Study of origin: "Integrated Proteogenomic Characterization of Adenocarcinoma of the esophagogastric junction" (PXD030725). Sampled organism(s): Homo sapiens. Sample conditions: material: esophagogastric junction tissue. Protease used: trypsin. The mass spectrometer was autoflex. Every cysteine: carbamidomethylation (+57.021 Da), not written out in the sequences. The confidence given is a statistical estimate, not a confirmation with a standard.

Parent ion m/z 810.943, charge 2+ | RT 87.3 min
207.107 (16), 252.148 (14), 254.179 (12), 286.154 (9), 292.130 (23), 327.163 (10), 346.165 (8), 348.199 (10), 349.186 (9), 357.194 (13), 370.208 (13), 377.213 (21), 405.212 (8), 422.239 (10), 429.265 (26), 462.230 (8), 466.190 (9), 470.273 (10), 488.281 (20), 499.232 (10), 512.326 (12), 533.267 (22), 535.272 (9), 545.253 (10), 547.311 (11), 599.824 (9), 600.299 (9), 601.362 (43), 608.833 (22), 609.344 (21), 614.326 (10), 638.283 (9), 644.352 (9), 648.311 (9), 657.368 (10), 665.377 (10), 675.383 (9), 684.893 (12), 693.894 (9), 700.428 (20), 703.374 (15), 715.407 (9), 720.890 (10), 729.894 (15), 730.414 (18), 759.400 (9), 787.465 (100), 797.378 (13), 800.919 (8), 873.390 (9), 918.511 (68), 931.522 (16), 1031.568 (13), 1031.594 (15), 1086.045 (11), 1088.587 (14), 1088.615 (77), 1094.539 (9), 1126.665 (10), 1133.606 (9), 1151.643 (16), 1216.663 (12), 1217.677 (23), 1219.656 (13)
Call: YAGLQGLMSVLAEIR
Probability: 99%
Other contenders: none
PTMs: none
Formula: C72H121N19O21S
Monoisotopic mass: 1619.8705 Da
Matched intensity: 51%
Observed mass: 1619.871 Da
What each peak is: y7 787.465, y10 1088.615, y8 918.511, y5 601.362, b3 292.130, y11^2 608.833, b5 533.267, y4 488.281, y6 700.428, y9 1031.594, b7 703.374, AGLQ internal 370.208, y11 1216.663, y13-18^2 684.893, y4-18 470.273, y12^2 665.377, y14-17^2 720.890, y13^2 693.894, b11 1133.606, y11-18^2 599.824, a7 675.383, b4 405.212